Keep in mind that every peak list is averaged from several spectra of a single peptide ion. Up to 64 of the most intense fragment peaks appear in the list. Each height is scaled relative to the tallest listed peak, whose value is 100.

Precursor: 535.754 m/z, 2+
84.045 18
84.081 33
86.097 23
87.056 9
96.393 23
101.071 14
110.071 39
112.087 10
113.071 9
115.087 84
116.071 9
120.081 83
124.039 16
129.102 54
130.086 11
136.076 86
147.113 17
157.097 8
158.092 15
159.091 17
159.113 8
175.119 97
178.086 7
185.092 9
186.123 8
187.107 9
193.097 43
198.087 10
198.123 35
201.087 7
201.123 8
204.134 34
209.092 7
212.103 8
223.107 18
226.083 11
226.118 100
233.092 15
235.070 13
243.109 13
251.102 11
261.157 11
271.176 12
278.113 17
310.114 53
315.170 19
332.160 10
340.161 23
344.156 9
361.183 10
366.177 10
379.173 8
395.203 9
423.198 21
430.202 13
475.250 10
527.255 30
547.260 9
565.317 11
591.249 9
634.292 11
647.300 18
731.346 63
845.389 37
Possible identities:
* PQNPSWADR | very strong
Chemical formula: C46H67N15O15; Theoretical neutral mass: 1069.4941 Da; Backbone bonds with an ion: 6 of 8; From protein: Transketolase 1 (tktA, P27302); Residues whose order the peaks leave open: P1-Q2, A7-D8
Identified fragments: 175.119 = y(1)+, 361.183 = y(3)+, 547.260 = y(4)+, 634.292 = y(5)+, 731.346 = y(6)+, 366.177 = y(6)++, 845.389 = y(7)+, 423.198 = y(7)++, 226.118 = b(2)+, 340.161 = b(3)+, 158.092 = y(1)-NH3+, 344.156 = y(3)-NH3+, 209.092 = b(2)-NH3+, 198.123 = a(2)+, 84.045 = immonium Q-NH3, 87.056 = immonium N, 101.071 = immonium Q, 112.087 = immonium R-NH3, 159.091 = immonium W

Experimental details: Derived from Escherichia coli. The experiment used HCD for fragmentation.